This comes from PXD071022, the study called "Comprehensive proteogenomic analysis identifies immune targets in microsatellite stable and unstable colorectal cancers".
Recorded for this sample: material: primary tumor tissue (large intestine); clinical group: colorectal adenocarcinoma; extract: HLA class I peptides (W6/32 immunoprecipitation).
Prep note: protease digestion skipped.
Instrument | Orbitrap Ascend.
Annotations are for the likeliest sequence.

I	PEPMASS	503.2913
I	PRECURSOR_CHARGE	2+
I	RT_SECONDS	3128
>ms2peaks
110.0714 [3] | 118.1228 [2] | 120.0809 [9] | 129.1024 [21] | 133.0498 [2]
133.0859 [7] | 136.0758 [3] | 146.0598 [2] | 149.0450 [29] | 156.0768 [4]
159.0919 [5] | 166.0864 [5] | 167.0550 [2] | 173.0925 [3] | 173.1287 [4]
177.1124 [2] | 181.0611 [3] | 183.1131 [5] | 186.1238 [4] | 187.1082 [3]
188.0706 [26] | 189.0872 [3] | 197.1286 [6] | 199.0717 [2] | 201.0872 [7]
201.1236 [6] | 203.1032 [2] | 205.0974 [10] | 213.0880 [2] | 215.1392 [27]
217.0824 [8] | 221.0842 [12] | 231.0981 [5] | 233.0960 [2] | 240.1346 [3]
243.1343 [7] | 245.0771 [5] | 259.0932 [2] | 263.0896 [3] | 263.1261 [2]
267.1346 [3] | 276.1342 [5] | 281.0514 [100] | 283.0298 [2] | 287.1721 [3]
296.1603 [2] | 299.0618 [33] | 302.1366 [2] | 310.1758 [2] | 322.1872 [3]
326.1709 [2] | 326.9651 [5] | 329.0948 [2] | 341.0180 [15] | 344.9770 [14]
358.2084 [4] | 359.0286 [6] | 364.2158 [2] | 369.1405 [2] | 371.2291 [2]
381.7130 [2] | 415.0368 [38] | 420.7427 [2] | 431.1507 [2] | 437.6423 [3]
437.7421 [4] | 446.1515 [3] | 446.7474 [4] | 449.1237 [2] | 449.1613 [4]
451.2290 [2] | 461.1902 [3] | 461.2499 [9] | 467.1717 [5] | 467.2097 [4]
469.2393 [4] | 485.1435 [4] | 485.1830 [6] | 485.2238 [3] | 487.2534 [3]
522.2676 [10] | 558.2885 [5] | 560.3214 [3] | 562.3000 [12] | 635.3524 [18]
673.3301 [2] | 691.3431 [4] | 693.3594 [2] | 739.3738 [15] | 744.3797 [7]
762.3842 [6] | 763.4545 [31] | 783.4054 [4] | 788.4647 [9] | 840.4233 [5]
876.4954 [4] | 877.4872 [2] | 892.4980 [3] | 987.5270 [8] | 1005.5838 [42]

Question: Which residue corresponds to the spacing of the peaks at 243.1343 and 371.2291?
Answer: For a gap of 128.0948, the match is lysine (K), with residue mass 128.0950.

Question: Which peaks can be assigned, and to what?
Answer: 166.0864 [y1 +F]; 322.1872 [y2 +R]; 451.2290 [y3 +E]; 522.2676 [y4 +A]; 635.3524 [y5 +L]; 763.4545 [y6 +K]; 892.4980 [y7 +E]; 446.7474 [y7^2+]; 243.1343 [b2 +LE]; 371.2291 [b3 +K]; 437.7421 [y7-18^2+]; 215.1392 [a2]; 120.0809 [imm(F)]

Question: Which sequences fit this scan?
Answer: LEKLAERF
How sure: very strong, 99%

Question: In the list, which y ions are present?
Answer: y1, y2, y3, y4, y5, y6 and y7.